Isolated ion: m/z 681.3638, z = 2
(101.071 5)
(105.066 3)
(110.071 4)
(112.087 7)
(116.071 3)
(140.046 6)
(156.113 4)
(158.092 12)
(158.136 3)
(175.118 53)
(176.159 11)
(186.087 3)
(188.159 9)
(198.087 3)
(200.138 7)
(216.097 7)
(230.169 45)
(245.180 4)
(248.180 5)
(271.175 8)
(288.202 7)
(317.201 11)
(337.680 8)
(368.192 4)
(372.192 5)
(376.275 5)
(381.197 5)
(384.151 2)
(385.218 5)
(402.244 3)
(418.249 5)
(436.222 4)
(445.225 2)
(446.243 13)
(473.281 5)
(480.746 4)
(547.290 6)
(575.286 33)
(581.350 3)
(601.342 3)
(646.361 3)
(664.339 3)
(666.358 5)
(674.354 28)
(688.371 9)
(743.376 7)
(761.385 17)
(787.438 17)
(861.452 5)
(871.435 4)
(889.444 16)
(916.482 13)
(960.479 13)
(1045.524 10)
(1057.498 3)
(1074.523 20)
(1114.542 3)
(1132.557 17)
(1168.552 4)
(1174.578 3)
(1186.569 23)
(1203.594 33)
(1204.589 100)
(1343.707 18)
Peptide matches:
* (tmt)-SEEVSQANIR, 0.99
Modified residues: a TMT 6/10/11-plex tag on the N-terminus
Molecular formula: C53[13C]4H97N16[15N]O21
Precursor mass error: -1.4 ppm
Explained intensity: 56%
Bond coverage: 9 of 9
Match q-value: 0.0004
Source protein: Dynactin subunit 1 (NEMVEDRAFT_v1g81224, A7RGS4)
Residues: 886-895
Species: Nematostella vectensis
Precursor neutral mass: 1360.713 Da
Order taken from the database: none
Ion assignments: 101.07 -> imm(Q) | 112.09 -> imm(R-NH3) | 158.09 -> y1-NH3 | 175.12 -> y1 | 186.09 -> AN internal | 198.09 -> SQ-H2O internal | 216.10 -> SQ internal | 230.17 -> whole tag | 271.18 -> y2-NH3 | 288.20 -> y2 | 317.20 -> b1 | 385.22 -> y3-NH3 | 402.24 -> y3 | 418.25 -> a2 | 446.24 -> b2 | 473.28 -> y4 | 547.29 -> a3 | 575.29 -> b3 | 601.34 -> y5 | 646.36 -> a4 | 674.35 -> b4 | 688.37 -> y6 | 743.38 -> b5-H2O | 761.39 -> b5 | 787.44 -> y7 | 861.45 -> a6 | 871.44 -> b6-H2O | 889.44 -> b6 | 916.48 -> y8 | 960.48 -> b7 | 1045.52 -> y9 | 1057.50 -> b8-NH3 | 1074.52 -> b8

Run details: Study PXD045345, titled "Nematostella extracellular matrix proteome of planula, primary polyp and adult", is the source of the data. The sample was prepared from Nematostella vectensis. Sample conditions: material: decellularized mesoglea (extracellular matrix). Digested with trypsin. These spectra were measured on Q Exactive.